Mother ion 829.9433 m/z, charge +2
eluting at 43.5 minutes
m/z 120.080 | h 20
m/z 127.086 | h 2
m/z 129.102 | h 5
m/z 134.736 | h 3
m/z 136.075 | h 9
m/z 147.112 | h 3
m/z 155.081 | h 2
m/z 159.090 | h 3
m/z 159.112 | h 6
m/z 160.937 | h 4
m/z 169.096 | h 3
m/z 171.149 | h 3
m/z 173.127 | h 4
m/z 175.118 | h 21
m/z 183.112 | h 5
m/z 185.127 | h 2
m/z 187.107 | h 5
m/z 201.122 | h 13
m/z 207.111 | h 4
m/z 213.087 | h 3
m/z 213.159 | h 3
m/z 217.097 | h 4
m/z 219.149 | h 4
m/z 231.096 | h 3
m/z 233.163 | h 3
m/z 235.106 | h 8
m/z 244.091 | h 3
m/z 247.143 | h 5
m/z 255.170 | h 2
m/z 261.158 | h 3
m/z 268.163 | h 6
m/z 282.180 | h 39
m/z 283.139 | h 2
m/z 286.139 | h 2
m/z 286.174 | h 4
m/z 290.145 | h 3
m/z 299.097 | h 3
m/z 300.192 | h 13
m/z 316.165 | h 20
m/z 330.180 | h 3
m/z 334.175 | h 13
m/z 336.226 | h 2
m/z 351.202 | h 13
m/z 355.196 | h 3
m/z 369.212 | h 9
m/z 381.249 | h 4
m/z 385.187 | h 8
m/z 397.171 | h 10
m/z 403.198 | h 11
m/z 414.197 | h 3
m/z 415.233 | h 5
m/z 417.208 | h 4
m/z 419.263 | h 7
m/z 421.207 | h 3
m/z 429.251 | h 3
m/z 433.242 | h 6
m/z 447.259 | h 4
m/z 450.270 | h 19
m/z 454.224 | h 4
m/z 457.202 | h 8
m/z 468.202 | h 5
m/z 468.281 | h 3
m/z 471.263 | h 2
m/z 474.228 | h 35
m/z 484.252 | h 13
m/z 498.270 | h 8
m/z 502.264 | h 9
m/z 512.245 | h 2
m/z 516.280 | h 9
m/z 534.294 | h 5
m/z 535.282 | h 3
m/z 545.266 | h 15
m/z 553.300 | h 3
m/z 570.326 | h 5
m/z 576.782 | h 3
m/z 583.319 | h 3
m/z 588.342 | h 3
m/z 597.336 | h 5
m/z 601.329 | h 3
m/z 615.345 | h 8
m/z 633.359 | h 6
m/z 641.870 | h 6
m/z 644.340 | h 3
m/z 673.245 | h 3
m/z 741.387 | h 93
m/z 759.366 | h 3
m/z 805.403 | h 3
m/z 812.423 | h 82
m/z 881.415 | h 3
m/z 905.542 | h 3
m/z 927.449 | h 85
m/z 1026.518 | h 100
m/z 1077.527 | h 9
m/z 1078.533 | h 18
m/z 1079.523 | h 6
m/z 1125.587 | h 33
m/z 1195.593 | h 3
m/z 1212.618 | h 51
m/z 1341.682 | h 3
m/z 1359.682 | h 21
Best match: LSVFSVVDAPVAPSDR (almost certain, 99%)
PTMs: none | Explained intensity: 74% | Bond coverage: 13 of 15 | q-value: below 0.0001 | Residues the ladder does not order: L1-S2, P13-S14
Annotation:
m/z 175.118: y1
m/z 290.145: y2
m/z 474.228: y4
m/z 545.266: y5
m/z 644.340: y6
m/z 741.387: y7
m/z 812.423: y8
m/z 927.449: y9
m/z 1026.518: y10
m/z 1125.587: y11
m/z 1212.618: y12
m/z 1359.682: y13
m/z 201.122: b2
m/z 300.192: b3
m/z 447.259: b4
m/z 534.294: b5
m/z 633.359: b6
m/z 457.202: y4-17
m/z 1195.593: y12-17
m/z 1341.682: y13-18
m/z 183.112: b2-18
m/z 282.180: b3-18
m/z 429.251: b4-18
m/z 516.280: b5-18
m/z 615.345: b6-18
m/z 173.127: a2
m/z 419.263: a4
m/z 159.112: int SV-28
m/z 169.096: int AP
m/z 187.107: int SV
m/z 207.111: int FS-28
m/z 217.097: int FS-18
m/z 219.149: int VF-28
m/z 235.106: int FS
m/z 247.143: int VF
m/z 268.163: int APV
m/z 286.139: int VDA
m/z 286.174: int SVV
m/z 316.165: int SVF-18
m/z 334.175: int SVF
m/z 355.196: int VAPS
m/z 421.207: int SVFS
m/z 433.242: int VFSV
m/z 120.080: F immonium

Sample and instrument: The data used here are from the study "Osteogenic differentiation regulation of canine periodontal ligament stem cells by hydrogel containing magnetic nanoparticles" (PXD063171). The sample was taken from Canis lupus lupus. The study tests whether an injectable silk fibroin hydrogel containing magnetic nanohydroxyapatite and/or osteogenic growth peptide promotes osteogenic differentiation of canine periodontal ligament stem cells. Proteomics of cells cultured with the different hydrogel formulations was used to identify the signalling pathways involved. The sample: material: periodontal ligament stem cells. Enzyme: trypsin. Acquisition was done on Q Exactive.